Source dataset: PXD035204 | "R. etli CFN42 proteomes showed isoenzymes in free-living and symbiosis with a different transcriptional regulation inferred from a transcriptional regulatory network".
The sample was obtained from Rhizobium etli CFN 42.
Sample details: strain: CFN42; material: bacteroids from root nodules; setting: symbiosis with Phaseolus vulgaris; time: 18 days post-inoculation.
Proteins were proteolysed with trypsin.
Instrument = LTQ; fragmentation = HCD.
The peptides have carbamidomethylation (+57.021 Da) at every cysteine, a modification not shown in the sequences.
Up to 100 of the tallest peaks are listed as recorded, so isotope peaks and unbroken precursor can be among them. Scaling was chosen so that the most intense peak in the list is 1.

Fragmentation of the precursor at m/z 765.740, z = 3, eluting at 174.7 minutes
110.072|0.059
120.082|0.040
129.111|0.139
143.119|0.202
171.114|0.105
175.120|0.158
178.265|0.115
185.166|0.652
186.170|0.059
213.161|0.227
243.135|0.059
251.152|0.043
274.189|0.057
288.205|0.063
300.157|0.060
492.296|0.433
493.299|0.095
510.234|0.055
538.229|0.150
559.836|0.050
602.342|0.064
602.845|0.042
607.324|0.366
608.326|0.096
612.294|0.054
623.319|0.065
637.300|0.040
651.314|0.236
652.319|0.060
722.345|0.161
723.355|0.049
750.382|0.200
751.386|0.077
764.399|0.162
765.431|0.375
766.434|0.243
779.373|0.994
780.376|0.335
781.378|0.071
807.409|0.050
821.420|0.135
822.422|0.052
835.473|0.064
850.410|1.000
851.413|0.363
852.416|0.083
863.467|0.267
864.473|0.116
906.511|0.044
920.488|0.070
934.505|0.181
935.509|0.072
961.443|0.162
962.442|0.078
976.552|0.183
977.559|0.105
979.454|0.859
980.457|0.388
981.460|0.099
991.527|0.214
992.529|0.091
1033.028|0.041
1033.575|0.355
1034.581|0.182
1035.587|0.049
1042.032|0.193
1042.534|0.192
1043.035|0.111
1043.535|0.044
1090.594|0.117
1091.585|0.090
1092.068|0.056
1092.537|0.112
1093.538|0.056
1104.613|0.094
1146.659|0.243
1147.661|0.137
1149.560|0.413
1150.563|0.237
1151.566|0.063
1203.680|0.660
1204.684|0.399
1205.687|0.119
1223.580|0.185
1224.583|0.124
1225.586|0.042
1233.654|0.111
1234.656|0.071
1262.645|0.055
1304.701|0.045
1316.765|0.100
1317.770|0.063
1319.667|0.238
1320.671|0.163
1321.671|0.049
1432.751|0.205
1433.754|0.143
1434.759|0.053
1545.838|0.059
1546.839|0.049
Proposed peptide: LVGDDLHILGIGIEAGDDGFLR
Chance of being right: 0.99
Next best: none in contention
Elemental formula: C102H163N27O33 | Calculated monoisotopic mass: 2294.1907 Da | Matched intensity: 79% | Bonds covered: 15 of 21 | Protein match: Glucose-6-phosphate 1-dehydrogenase (zwf2, Q2KAZ6) | Position in protein: 37-58 | Organism: Rhizobium etli | Precursor neutral mass: 2294.198 Da | Order taken from the database: L1-V2, G3-H7, G19-F20
Annotated peaks: 110.072 [imm H] | 120.082 [imm F] | 143.119 [int LG-28] | 171.114 [int LG] | 175.120 [y1] | 185.166 [a2] | 186.170 [a2 13C] | 213.161 [b2] | 243.135 [int IE] | 251.152 [int LH] | 288.205 [y2] | 300.157 [int GIE] | 492.296 [y4] | 493.299 [y4 13C] | 602.342 [b12^2] | 602.845 [b12^2 13C] | 607.324 [y5] | 608.326 [y5 13C] | 623.319 [y12-17^2] | 722.345 [y6] | 750.382 [b7] | 751.386 [b7 13C] | 779.373 [y7] | 780.376 [y7 13C] | 781.378 [y7 13C2] | 835.473 [a8] | 850.410 [y8] | 851.413 [y8 13C] | 852.416 [y8 13C2] | 863.467 [b8] | 864.473 [b8 13C] | 961.443 [y9-18] | 962.442 [y9-18 13C] | 976.552 [b9] | 977.559 [b9 13C] | 979.454 [y9] | 980.457 [y9 13C] | 981.460 [y9 13C2] | 1033.028 [y20-18^2] | 1033.575 [b10] | 1034.581 [b10 13C] | 1035.587 [b10 13C2] | 1042.032 [y20^2] | 1042.534 [y20^2 13C] | 1043.035 [y20^2 13C2] | 1043.535 [y20^2 13C3] | 1092.537 [y10] | 1093.538 [y10 13C] | 1146.659 [b11] | 1147.661 [b11 13C] | 1149.560 [y11] | 1150.563 [y11 13C] | 1151.566 [y11 13C2] | 1203.680 [b12] | 1204.684 [b12 13C] | 1205.687 [b12 13C2] | 1262.645 [y12] | 1316.765 [b13] | 1317.770 [b13 13C] | 1319.667 [y13] | 1320.671 [y13 13C] | 1321.671 [y13 13C2] | 1432.751 [y14] | 1433.754 [y14 13C] | 1434.759 [y14 13C2] | 1545.838 [y15] | 1546.839 [y15 13C]